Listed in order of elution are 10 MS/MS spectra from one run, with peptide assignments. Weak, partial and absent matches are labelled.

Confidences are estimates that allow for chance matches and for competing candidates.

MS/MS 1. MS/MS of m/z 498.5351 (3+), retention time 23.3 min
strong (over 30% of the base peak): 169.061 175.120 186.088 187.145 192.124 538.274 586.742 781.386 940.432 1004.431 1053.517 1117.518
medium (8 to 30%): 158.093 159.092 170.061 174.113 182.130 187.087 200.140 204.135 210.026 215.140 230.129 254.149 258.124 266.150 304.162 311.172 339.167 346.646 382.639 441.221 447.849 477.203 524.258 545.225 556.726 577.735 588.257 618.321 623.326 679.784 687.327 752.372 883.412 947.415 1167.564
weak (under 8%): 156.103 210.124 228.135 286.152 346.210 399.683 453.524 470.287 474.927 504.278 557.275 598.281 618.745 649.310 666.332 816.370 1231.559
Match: AWM[Oxidation]AAQDQPHER with a calcium ion in place of two protons (+37.947 Da) (unlocalised)
ID confidence: probable
Matched peaks:
m/z 175.120: y1
m/z 586.742: y10-CH4SO++
m/z 538.274: y4
m/z 441.221: y3
m/z 477.203: prec-CH4SO+++
m/z 158.093: y1-NH3
m/z 159.092: immonium W
m/z 230.129: a2
m/z 258.124: b2
m/z 304.162: y2
m/z 545.225: y9++
m/z 649.310: y5-NH3
m/z 666.332: y5
m/z 286.152: y2-H2O
m/z 618.745: y10++

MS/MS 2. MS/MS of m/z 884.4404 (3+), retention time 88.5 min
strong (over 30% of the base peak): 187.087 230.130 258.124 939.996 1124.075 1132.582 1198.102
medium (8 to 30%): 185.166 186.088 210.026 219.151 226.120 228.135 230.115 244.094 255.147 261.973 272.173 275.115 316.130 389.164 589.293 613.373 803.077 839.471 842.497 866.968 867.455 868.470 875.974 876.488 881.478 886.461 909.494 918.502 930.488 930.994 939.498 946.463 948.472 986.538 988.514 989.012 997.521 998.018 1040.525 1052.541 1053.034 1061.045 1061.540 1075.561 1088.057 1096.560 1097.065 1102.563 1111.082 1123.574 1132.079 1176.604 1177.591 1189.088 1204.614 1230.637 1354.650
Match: AWMAAQDQP[Oxidation]H[Oxidation]ERLVFPEEVLPR
ID confidence: possible
Matched peaks:
m/z 258.124: b2
m/z 1124.075: y19-NH3++ isotope
m/z 230.130: a2
m/z 1189.088: y20-NH3++
m/z 930.994: y15-NH3++
m/z 389.164: b3
m/z 1123.574: y19-NH3++
m/z 989.012: y16-NH3++ isotope
m/z 839.471: y7
m/z 1061.540: y17++ isotope
m/z 866.968: y14-NH3++
m/z 1053.034: y17-NH3++ isotope
m/z 1088.057: y18-NH3++
m/z 272.173: y2
m/z 1132.079: y19++
m/z 930.488: y15-H2O++
m/z 988.514: y16-NH3++
m/z 939.498: y15++
m/z 255.147: y2-NH3
m/z 986.538: y8
m/z 1096.560: y18++
m/z 946.463: b16-H2O++
m/z 1052.541: y17-NH3++
m/z 1061.045: y17++
m/z 613.373: y5

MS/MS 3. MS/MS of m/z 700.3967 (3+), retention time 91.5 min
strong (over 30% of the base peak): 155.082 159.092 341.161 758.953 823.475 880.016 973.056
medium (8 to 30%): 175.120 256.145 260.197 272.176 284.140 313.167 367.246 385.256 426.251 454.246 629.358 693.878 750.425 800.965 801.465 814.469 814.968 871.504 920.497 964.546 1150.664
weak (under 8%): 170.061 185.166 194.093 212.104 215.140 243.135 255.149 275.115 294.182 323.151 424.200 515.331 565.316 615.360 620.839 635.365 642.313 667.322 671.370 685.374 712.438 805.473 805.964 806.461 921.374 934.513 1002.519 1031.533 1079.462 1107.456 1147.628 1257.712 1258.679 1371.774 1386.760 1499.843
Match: GPWLEPLRGPNGLD[Dehydrated]LNKLK
ID confidence: unlikely
Matched peaks:
m/z 159.092: immonium W
m/z 880.016: y16++
m/z 823.475: y15++
m/z 758.953: y14++
m/z 341.161: b3
m/z 155.082: b2
m/z 973.056: y17++
m/z 814.968: y15-NH3++
m/z 814.469: y15-H2O++
m/z 284.140: PW internal
m/z 313.167: a3
m/z 260.197: y2
m/z 426.251: a4
m/z 256.145: PW-CO internal
m/z 920.497: b17++
m/z 454.246: b4
m/z 871.504: y16-NH3++
m/z 964.546: y17-NH3++
m/z 1150.664: y11
m/z 367.246: PLR internal
m/z 685.374: b13-H2O++
m/z 323.151: b3-H2O
m/z 215.140: LE-CO internal
m/z 712.438: y6
m/z 635.365: PLRGPN internal
m/z 243.135: LE internal
m/z 212.104: PN internal

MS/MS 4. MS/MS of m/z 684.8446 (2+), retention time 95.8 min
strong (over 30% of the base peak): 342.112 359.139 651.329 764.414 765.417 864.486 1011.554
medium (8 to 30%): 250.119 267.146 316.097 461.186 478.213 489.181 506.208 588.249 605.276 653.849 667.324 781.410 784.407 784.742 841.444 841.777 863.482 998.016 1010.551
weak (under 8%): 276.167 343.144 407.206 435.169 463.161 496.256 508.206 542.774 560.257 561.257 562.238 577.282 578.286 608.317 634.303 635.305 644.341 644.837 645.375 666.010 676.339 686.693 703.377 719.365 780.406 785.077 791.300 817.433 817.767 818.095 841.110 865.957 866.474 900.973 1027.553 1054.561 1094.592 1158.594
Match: [Delta:H(2)C(2)]-QGM[Oxidation]FVLPFMTR
ID confidence: probable
Matched intensity: 44%
Order not shown by the fragments: Q1-M3, P7-F8, T10-R11
Matched peaks:
m/z 651.329: y5
m/z 764.414: y6
m/z 342.112: b3-NH3
m/z 359.139: b3
m/z 863.482: y7
m/z 506.208: b4
m/z 1010.551: y8
m/z 489.181: b4-NH3
m/z 605.276: b5
m/z 588.249: b5-NH3
m/z 478.213: a4
m/z 276.167: y2
m/z 577.282: a5
m/z 407.206: y3
m/z 634.303: y5-NH3

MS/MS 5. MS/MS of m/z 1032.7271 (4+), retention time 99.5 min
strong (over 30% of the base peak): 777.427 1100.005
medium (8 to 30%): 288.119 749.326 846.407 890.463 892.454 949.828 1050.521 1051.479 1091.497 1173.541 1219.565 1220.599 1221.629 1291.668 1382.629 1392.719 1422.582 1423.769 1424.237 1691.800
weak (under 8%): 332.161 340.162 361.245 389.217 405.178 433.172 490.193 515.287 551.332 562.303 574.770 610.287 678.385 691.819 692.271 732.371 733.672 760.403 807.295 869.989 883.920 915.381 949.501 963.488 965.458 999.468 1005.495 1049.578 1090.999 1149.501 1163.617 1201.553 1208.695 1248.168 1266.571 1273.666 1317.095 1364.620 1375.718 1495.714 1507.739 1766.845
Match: FLGPFSEGDTPAYLTGEFPGDYGW[Oxidation]DTAGLSADPETFKR
ID confidence: likely
Matched peaks:
m/z 777.427: y6
m/z 1100.005: y20++
m/z 1219.565: b12
m/z 1051.479: b10
m/z 1050.521: y9
m/z 1382.629: b13
m/z 846.407: y15-H2O++
m/z 1291.668: y12
m/z 1392.719: y13
m/z 288.119: TGE internal
m/z 1091.497: y20-NH3++
m/z 892.454: y7
m/z 1173.541: y21++
m/z 1691.800: y15-H2O
m/z 551.332: y4
m/z 332.161: PFS internal
m/z 1090.999: y20-H2O++
m/z 389.217: y6++
m/z 1317.095: y24++
m/z 963.488: y8
m/z 1266.571: y23++
m/z 965.458: y17++
m/z 1364.620: b13-H2O
m/z 490.193: W[Oxidation]DTA internal
m/z 1201.553: b12-H2O
m/z 433.172: PGDY internal
m/z 1507.739: y14
m/z 692.271: PGDYGW[Oxidation] internal
m/z 1766.845: y16
m/z 1495.714: b14
m/z 562.303: b5
m/z 733.672: y20+++
m/z 1163.617: y10
m/z 883.920: y16++
m/z 760.403: y6-NH3
m/z 1273.666: y12-H2O

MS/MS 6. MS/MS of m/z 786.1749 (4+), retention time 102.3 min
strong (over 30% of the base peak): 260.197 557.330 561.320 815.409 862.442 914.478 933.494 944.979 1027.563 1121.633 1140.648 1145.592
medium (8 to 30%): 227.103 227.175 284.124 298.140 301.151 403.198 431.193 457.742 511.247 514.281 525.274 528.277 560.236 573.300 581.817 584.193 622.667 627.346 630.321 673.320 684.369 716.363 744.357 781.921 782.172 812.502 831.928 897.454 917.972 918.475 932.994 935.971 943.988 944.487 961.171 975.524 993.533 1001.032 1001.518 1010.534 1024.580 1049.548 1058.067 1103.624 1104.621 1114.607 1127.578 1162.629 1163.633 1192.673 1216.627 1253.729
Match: KGDLNVGMVLILPEGFELAPPDRVPAEIK, carrying an aluminium ion in place of three protons (+23.958 Da) at an undetermined site
ID confidence: probable
Matched peaks:
m/z 914.478: b9
m/z 1027.563: b10
m/z 815.409: b8
m/z 1121.633: y10
m/z 260.197: y2
m/z 944.979: y17++
m/z 1140.648: b11
m/z 557.330: y5
m/z 561.320: y10++
m/z 684.369: b7
m/z 1001.518: y18++
m/z 918.475: b26+++
m/z 935.971: y17-H2O++
m/z 1049.548: y19-NH3++
m/z 1024.580: y9
m/z 457.742: b9++
m/z 284.124: b3-NH3
m/z 514.281: b10++
m/z 627.346: b6
m/z 1058.067: y19++
m/z 630.321: y17+++
m/z 1192.673: y11
m/z 301.151: b3
m/z 781.921: prec-NH3++++
m/z 227.103: PE internal
m/z 1253.729: b12
m/z 1010.534: b10-NH3
m/z 1114.607: y20++
m/z 831.928: y15++
m/z 298.140: PAE internal
m/z 812.502: y7
m/z 528.277: b5
m/z 782.172: prec-NH3++++ isotope
m/z 227.175: LI internal
m/z 897.454: b9-NH3
m/z 584.193: PEGFE[Cation:Al] internal
m/z 1104.621: y10-H2O isotope
m/z 511.247: b5-NH3
m/z 1103.624: y10-H2O
m/z 431.193: PEGF internal

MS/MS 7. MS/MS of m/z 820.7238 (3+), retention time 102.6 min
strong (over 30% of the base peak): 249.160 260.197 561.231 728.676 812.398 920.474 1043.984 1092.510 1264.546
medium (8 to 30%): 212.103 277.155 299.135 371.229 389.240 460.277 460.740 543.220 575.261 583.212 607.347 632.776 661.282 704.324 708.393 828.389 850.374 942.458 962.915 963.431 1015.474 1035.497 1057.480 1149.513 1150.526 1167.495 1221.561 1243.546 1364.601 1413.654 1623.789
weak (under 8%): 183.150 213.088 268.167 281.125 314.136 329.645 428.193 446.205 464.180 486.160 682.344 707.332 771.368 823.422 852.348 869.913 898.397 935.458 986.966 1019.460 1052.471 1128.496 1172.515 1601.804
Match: LYPGGSFDPLGLADDPDTFAELK with a sodium ion in place of a proton (+21.982 Da) (unlocalised)
ID confidence: probable
Matched peaks:
m/z 728.676: y21+++
m/z 249.160: a2
m/z 920.474: y8
m/z 561.231: PGGSFD internal
m/z 812.398: y15++
m/z 1043.984: y20++
m/z 1092.510: y21++
m/z 260.197: y2
m/z 708.393: y6
m/z 1035.497: y9
m/z 277.155: b2
m/z 1015.474: y19++
m/z 460.740: y8++
m/z 1623.789: y15
m/z 212.103: PGG internal
m/z 460.277: y4
m/z 1243.546: y11
m/z 1413.654: y13
m/z 389.240: y3
m/z 607.347: y5
m/z 299.135: PGGS internal
m/z 371.229: y3-H2O
m/z 661.282: PDTFAE internal
m/z 823.422: y7
m/z 446.205: PGGSF internal
m/z 869.913: y16++
m/z 1172.515: y10
m/z 986.966: y18++
m/z 707.332: y13++
m/z 213.088: DP internal
m/z 314.136: PDT internal
m/z 268.167: PLG internal

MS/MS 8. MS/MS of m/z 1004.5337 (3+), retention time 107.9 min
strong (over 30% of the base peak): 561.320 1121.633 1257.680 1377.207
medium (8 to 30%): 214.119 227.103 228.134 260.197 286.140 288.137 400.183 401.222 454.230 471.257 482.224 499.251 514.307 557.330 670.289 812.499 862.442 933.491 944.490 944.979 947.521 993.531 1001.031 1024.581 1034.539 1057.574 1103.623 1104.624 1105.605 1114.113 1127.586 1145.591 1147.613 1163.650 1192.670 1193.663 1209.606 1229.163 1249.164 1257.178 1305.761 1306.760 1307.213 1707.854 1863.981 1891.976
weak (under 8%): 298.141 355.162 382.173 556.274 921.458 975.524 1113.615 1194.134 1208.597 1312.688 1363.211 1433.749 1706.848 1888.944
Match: unknown

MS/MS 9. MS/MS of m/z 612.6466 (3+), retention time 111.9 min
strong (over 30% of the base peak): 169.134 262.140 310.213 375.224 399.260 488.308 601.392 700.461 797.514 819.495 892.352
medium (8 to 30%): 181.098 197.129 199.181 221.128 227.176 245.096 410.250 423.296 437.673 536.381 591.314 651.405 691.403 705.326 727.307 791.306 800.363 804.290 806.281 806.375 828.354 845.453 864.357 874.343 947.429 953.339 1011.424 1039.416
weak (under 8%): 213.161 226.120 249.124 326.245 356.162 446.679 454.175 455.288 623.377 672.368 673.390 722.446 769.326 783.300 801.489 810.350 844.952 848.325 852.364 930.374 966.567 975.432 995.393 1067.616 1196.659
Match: M[Oxidation]PTFFETFPVLLLDK plus a sodium ion in place of a proton (+21.982 Da), site not determined
ID confidence: probable
Matched peaks:
m/z 797.514: y7
m/z 601.392: y5
m/z 262.140: y2
m/z 488.308: y4
m/z 892.352: b7
m/z 399.260: y7++
m/z 375.224: y3
m/z 700.461: y6
m/z 169.134: PV-CO internal
m/z 310.213: PVL internal
m/z 197.129: PV internal
m/z 423.296: PVLL internal
m/z 181.098: b2-CH4SO
m/z 791.306: b6
m/z 1011.424: a8
m/z 1039.416: b8
m/z 874.343: b7-H2O
m/z 591.314: prec-CH4SO+++
m/z 227.176: LL internal
m/z 221.128: TF-CO internal
m/z 245.096: b2
m/z 864.357: a7
m/z 651.405: PVLLLD internal
m/z 828.354: b7-CH4SO
m/z 536.381: PVLLL internal
m/z 199.181: LL-CO internal
m/z 845.453: y14++ isotope
m/z 727.307: b6-CH4SO
m/z 844.952: y14++
m/z 213.161: VL internal
m/z 1196.659: y10
m/z 672.368: y11++
m/z 326.245: VLL internal
m/z 455.288: LLLD internal
m/z 249.124: TF internal

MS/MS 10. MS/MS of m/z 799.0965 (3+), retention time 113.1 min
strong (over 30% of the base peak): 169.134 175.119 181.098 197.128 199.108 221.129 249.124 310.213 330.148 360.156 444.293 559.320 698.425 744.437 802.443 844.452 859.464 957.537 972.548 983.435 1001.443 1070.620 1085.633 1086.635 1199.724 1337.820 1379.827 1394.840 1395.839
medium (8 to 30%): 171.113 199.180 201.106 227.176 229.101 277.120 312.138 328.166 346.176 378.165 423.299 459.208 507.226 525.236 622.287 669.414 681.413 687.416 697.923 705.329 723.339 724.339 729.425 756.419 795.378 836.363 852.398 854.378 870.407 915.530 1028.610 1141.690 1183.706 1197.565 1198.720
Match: MPTFFETFPVLLLDK[Carbamidomethyl]DGIVR
ID confidence: likely
Not ruled out: MPTFFETFPVLLLD[Carbamidomethyl]KDGIVR (unlikely)
Same sequence; the site is what is uncertain.
Matched peaks, taking the likeliest candidate:
m/z 444.293: y4
m/z 1001.443: b8
m/z 175.119: y1
m/z 330.148: b3
m/z 972.548: y8
m/z 859.464: y7
m/z 559.320: y5
m/z 1086.635: y9 isotope
m/z 1394.840: y12
m/z 310.213: PVL internal
m/z 744.437: y6
m/z 1085.633: y9
m/z 698.425: y12++ isotope
m/z 360.156: FET-H2O internal
m/z 983.435: b8-H2O
m/z 1199.724: y10 isotope
m/z 622.287: PTFFE internal
m/z 1197.565: b10
m/z 1198.720: y10
m/z 854.378: b7
m/z 697.923: y12++
m/z 328.166: PTF-H2O internal
m/z 346.176: PTF internal
m/z 836.363: b7-H2O
m/z 201.106: a2
m/z 378.165: FET internal
m/z 312.138: b3-H2O
m/z 229.101: b2
m/z 723.339: PTFFET internal
m/z 525.236: TFFE internal
m/z 423.299: PVLL internal
m/z 459.208: b4-H2O

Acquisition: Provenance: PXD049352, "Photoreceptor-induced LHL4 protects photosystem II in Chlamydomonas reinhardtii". The sample derives from Chlamydomonas reinhardtii. The study examines how the LHC-like protein LHL4, induced by UV-B and blue light photoreceptor signalling in Chlamydomonas reinhardtii, protects photosystem II under light stress. Crosslinking mass spectrometry was applied to LHL4-containing blue native gel bands from thylakoids to map its interaction with monomeric photosystem II core complexes. The enzyme used for digestion was trypsin. Acquired on Orbitrap Exploris 480.